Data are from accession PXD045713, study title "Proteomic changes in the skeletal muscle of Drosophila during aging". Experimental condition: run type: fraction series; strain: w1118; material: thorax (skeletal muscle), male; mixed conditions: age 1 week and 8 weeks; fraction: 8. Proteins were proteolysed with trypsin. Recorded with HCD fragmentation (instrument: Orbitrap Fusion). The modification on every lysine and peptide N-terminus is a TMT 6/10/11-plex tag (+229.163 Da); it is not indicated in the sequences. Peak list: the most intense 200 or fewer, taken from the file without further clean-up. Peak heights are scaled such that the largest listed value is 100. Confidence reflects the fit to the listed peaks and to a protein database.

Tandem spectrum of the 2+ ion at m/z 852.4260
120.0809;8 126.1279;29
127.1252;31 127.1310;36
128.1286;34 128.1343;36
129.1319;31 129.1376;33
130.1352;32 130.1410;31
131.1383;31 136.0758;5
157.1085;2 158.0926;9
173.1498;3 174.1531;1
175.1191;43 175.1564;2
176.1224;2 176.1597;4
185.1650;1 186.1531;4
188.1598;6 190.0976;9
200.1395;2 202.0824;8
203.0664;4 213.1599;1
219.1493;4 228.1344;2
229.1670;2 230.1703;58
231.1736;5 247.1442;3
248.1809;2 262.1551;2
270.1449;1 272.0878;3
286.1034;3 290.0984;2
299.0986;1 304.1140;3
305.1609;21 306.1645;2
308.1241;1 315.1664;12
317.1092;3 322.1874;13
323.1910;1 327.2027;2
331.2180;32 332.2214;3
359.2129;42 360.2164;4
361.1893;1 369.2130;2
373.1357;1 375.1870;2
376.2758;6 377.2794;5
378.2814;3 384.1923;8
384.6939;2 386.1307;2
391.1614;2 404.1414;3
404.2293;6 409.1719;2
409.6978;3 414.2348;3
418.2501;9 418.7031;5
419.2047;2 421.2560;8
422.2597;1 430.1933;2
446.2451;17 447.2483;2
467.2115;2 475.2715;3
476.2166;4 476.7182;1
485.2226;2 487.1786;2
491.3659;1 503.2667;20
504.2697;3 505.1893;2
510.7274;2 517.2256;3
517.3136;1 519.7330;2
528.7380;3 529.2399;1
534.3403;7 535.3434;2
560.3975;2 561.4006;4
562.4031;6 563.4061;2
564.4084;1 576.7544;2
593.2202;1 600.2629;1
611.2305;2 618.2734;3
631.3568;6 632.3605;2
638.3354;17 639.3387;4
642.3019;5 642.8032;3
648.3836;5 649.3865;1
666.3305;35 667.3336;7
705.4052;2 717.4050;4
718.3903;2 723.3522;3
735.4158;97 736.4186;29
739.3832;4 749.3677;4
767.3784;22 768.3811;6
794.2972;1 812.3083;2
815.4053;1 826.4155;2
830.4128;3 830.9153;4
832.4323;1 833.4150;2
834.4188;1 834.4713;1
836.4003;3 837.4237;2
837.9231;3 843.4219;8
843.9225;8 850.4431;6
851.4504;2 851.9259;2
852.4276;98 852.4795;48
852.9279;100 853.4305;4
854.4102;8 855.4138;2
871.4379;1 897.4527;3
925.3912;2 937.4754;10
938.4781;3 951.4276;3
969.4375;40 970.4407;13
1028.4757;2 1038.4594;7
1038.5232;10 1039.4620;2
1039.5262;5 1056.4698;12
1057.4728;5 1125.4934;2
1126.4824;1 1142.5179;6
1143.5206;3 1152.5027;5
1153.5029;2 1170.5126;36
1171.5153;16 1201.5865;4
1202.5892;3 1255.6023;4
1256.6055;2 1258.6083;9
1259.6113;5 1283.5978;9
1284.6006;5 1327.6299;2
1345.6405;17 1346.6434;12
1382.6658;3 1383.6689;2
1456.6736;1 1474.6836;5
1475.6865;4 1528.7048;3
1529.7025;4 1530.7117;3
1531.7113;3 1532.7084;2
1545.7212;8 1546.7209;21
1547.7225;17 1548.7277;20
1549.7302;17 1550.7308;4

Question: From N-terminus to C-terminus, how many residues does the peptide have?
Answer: Peptide length = 13 residues.

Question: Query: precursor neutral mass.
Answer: From (m/z − 1.00728) × 2 we get 1702.837 Da.

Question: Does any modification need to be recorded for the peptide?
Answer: No, none.

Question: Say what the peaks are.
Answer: 175.1191 y1; 322.1874 y2; 421.2560 y3; 534.3403 y4; 648.3836 y5; 735.4158 y6; 850.4431 y7; 937.4754 y8; 1038.5232 y9; 1201.5865 y10; 1258.6083 y11; 1345.6405 y12; 359.2129 b1; 446.2451 b2; 503.2667 b3; 666.3305 b4; 767.3784 b5; 854.4102 b6; 969.4375 b7; 1056.4698 b8; 1170.5126 b9; 1283.5978 b10; 1382.6658 b11; 157.1085 y1-18; 158.0926 y1-17; 305.1609 y2-17; 404.2293 y3-17; 517.3136 y4-17; 631.3568 y5-17; 717.4050 y6-18; 718.3903 y6-17; 832.4323 y7-18; 833.4150 y7-17; 1327.6299 y12-18; 749.3677 b5-18; 836.4003 b6-18; 951.4276 b7-18; 1038.4594 b8-18; 1152.5027 b9-18; 331.2180 a1; 418.2501 a2; 475.2715 a3; 638.3354 a4; 739.3832 a5; 826.4155 a6; 1028.4757 a8; 1142.5179 a9; 1255.6023 a10; 843.4219 prec-18^2+; 852.4276 prec^2+; 185.1650 internal LV-28; 200.1395 internal NL-28; 202.0824 internal SN; 203.0664 internal SD; 213.1599 internal LV; 219.1493 internal VF-28; 228.1344 internal NL; 247.1442 internal VF; 272.0878 internal SDS-18; 286.1034 internal TSD-18; 290.0984 internal SDS; 299.0986 internal DSN-18; 304.1140 internal TSD; 308.1241 internal SGY; 315.1664 internal SNL; 317.1092 internal DSN; 327.2027 internal NLV; 404.1414 internal SDSN; 409.1719 internal SGYT; 414.2348 internal SNLV; 430.1933 internal DSNL; 120.0809 imm(F); 136.0758 imm(Y); 230.1703 whole tag; 126.1279 reporter; 127.1252 reporter; 127.1310 reporter; 128.1286 reporter; 128.1343 reporter; 129.1319 reporter; 129.1376 reporter; 130.1352 reporter; 130.1410 reporter; 131.1383 reporter; 176.1224 y1 13C; 231.1736 whole tag 13C; 306.1645 y2-17 13C; 323.1910 y2 13C; 332.2214 a1 13C; 360.2164 b1 13C; 422.2597 y3 13C; 447.2483 b2 13C; 504.2697 b3 13C; 535.3434 y4 13C; 632.3605 y5-17 13C; 639.3387 a4 13C; 649.3865 y5 13C; 667.3336 b4 13C; 736.4186 y6 13C; 768.3811 b5 13C; 834.4188 y7-17 13C; 843.9225 prec-18^2+ 13C; 851.4504 y7 13C; 852.9279 prec^2+ 13C; 853.4305 prec^2+ 13C2; 855.4138 b6 13C; 938.4781 y8 13C; 970.4407 b7 13C; 1039.4620 b8-18 13C; 1039.5262 y9 13C; 1057.4728 b8 13C; 1143.5206 a9 13C; 1153.5029 b9-18 13C; 1171.5153 b9 13C; 1202.5892 y10 13C; 1256.6055 a10 13C; 1259.6113 y11 13C; 1284.6006 b10 13C; 1346.6434 y12 13C; 1383.6689 b11 13C

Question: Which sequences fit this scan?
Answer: ESGYTSDSNLVFR (99%)

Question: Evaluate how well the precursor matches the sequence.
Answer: m/z calculated: 852.4255. Resulting error: +0.5 ppm.

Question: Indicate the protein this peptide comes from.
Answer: CAP, isoform AC (CAP, A0A6M3QH40), residues 2138 to 2150; it is shared, with other genes numbering 1.

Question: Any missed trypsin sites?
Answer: None.

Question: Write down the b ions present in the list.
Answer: b1, b2, b3, b4, b5, b6, b7, b8, b9, b10 and b11.